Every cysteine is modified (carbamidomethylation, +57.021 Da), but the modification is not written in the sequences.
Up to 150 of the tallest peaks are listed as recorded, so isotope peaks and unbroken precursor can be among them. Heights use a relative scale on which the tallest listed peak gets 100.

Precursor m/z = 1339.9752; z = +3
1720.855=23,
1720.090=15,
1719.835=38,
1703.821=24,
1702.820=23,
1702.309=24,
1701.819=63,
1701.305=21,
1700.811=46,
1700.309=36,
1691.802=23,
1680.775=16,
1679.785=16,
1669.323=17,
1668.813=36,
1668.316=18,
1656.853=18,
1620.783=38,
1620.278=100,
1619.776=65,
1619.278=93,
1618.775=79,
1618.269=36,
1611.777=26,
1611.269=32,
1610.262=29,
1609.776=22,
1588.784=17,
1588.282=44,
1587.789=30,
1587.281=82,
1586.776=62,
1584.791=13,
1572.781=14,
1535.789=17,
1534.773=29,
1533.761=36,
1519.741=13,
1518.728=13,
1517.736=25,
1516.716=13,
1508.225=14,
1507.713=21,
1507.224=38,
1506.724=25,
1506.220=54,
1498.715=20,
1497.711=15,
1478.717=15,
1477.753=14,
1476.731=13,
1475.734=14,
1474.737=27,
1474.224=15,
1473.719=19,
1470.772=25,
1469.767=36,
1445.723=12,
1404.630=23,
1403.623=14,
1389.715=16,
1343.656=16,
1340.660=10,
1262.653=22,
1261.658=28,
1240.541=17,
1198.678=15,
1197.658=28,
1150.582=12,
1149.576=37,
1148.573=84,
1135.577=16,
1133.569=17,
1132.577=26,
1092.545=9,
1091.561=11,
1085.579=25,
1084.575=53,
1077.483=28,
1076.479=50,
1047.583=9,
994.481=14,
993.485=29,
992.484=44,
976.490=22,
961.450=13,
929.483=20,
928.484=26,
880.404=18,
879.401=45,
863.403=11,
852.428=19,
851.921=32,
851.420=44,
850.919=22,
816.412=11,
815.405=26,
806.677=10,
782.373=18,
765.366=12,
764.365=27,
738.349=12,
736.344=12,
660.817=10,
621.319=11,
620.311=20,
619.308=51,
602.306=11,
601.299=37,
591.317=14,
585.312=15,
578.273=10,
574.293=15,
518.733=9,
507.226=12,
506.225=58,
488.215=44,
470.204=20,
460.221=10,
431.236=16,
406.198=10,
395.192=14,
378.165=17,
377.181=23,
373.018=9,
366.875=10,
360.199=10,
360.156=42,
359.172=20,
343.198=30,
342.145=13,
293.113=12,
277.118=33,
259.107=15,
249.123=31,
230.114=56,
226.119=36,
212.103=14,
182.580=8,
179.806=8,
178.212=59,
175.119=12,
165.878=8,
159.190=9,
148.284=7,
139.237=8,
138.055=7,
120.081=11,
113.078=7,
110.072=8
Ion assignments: y1 +R = 175.119, y3 +NA = 360.199, y4 +A = 431.236, y5 +M[Oxidation] = 578.273, y9 = 992.484, y10 +V = 1091.561, y11 +G = 1148.573, y12 +L = 1261.658, y13 +Q = 1389.715, y15 +GS = 1533.761, y16 +W = 1719.835, y29^2+ = 1618.269, b2 +EF = 277.118, b3 +T = 378.165, b4 +Q = 506.225, b5 +I = 619.308, b6 +Y = 782.373, y6-CH4SO = 585.312, y8-CH4SO = 815.405, y9-CH4SO = 928.484, y11-CH4SO = 1084.575, y12-CH4SO = 1197.658, y15-CH4SO = 1469.767, y16-H2O^2+ = 851.420, y29-NH3^2+ = 1609.776, b2-H2O = 259.107, b3-H2O = 360.156, b4-H2O = 488.215, b5-H2O = 601.299, b6-H2O = 764.365, b14-NH3^2+ = 863.403, b28-H2O^2+ = 1611.269, a2 = 249.123, a5 = 591.317, TQ-H2O internal = 212.103, PQ internal = 226.119, TQ internal = 230.114, TQI internal = 343.198, FTQ-H2O internal = 359.172, FTQ internal = 377.181, PSWVEH internal = 736.344, H immonium = 110.072, F immonium = 120.081, b4 M+1 = 507.226, b5-H2O M+1 = 602.306, b5 M+1 = 620.311, b5 M+2 = 621.319, b6-H2O M+1 = 765.366, y8-CH4SO M+1 = 816.412, y16-H2O^2+ M+1 = 851.921, y16-H2O^2+ M+2 = 852.428, y9-CH4SO M+1 = 929.483, y9 M+1 = 993.485, y9 M+2 = 994.481, y11-CH4SO M+1 = 1085.579, y11 M+1 = 1149.576, y11 M+2 = 1150.582, y12-CH4SO M+1 = 1198.678, y12 M+1 = 1262.653, y15-CH4SO M+1 = 1470.772, y15 M+1 = 1534.773, y15 M+2 = 1535.789, y29-NH3^2+ M+1 = 1610.262, b28-H2O^2+ M+1 = 1611.777, y29^2+ M+1 = 1618.775, y29^2+ M+2 = 1619.278, y29^2+ M+3 = 1619.776, y16 M+1 = 1720.855
Peptide: EFTQIYPQPSWVEHDPTEIWGSQLGVITEAM[Oxidation]ANAR isolated at M+1
Estimated probability: 75%
Other contenders: EFTQIYPQ[Deamidated]PSWVEHDPTEIWGSQLGVITEAM[Oxidation]ANAR 25%
Either deamidation, or the instrument picked a heavier isotope.
Neutral mass: 4016.904 Da (M+1 peak)

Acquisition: Species: Borreliella burgdorferi. Conditions of this sample: run type: fraction series; strain: B31-5A4; extract: total proteome, high pH reversed-phase fractionation; fraction: fraction 8.